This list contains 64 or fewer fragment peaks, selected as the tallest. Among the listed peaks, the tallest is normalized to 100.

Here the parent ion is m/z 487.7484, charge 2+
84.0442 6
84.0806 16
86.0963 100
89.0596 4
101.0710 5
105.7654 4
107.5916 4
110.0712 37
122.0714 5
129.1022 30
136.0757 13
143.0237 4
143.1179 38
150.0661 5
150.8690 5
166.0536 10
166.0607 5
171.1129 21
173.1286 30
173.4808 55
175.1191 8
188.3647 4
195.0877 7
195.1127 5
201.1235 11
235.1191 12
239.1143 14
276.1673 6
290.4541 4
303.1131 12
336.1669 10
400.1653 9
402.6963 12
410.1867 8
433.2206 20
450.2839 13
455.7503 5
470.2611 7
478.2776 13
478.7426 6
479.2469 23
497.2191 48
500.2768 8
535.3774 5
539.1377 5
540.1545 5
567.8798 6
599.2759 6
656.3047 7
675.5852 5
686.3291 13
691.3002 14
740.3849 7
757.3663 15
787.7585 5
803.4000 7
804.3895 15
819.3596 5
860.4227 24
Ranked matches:
1) GLLGHPPHM[+15.9949] [99%]
Mods: oxidation on M9
Theoretical neutral mass: 973.4804 Da
Precursor error: +1.9 ppm
Explained intensity: 53%
Cleavages seen: 6 of 8
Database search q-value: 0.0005
Precursor neutral mass: 973.482 Da
Order not shown by the fragments: G1-L2, G4-H5
Annotated peaks: imm L/I 86.0963, y4 497.2191, a2 143.1179, imm H 110.0712, b2 171.1129, y4-64 433.2206, y7 804.3895, y2-64 239.1143, y6 691.3002, b5 478.2776, a5 450.2839, internal HP 235.1191, y2 303.1131, y7^2 402.6963, y1 166.0536, y3-64 336.1669, y3 400.1653, internal GH 195.0877, y7-64 740.3849, precursor-18^2 478.7426, precursor-64^2 455.7503, internal PP 195.1127

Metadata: The sample is from Homo sapiens. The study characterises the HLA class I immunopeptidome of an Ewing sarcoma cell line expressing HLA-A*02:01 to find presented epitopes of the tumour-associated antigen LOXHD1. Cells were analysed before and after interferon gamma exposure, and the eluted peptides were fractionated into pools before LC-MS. Conditions of this sample: run type: fraction series; strain: SK-N-MC expressing HLA-A*02:01; material: cells; health: Ewing sarcoma; treatment: interferon gamma; dose: 100 IU/mL; time: 24 h; extract: HLA class I peptides (bb7.2 immunoprecipitation); fraction: 9. Enzyme field: none; sample not digested. Recorded with HCD fragmentation (instrument: Orbitrap Fusion).